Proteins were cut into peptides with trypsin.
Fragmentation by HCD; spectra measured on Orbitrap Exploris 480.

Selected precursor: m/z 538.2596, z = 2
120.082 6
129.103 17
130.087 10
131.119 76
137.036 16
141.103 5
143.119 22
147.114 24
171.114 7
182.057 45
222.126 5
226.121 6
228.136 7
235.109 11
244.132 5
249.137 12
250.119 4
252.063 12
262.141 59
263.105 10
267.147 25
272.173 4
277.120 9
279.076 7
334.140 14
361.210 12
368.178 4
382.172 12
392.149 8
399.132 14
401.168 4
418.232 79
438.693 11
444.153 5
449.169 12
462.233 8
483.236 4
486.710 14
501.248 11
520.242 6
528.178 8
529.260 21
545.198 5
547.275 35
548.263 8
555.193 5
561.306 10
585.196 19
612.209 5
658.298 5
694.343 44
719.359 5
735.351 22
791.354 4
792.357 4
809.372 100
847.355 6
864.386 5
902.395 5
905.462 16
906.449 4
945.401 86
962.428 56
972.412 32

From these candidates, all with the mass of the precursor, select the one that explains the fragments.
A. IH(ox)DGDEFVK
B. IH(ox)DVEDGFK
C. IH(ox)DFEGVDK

C: IH(ox)DFEGVDK. b and y ions matched: 6 for A, 6 for B and 10 for C.

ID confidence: highly likely, 90%
Marked peaks: 120.082 [immonium F] | 129.103 [y1-H2O] | 130.087 [y1-NH3] | 147.114 [y1] | 235.109 [internal-DF-CO] | 244.132 [y2-H2O] | 249.137 [b2-H2O] | 262.141 [y2] | 263.105 [internal-DF] | 267.147 [b2] | 277.120 [internal-FE] | 334.140 [internal-FEG] | 361.210 [y3] | 382.172 [b3] | 392.149 [internal-DFE] | 401.168 [internal-EGVD] | 418.232 [y4] | 449.169 [internal-DFEG] | 545.198 [internal-H(ox)DFE] | 547.275 [y5] | 694.343 [y6] | 791.354 [y7-H2O] | 809.372 [y7] | 945.401 [y8-NH3] | 962.428 [y8]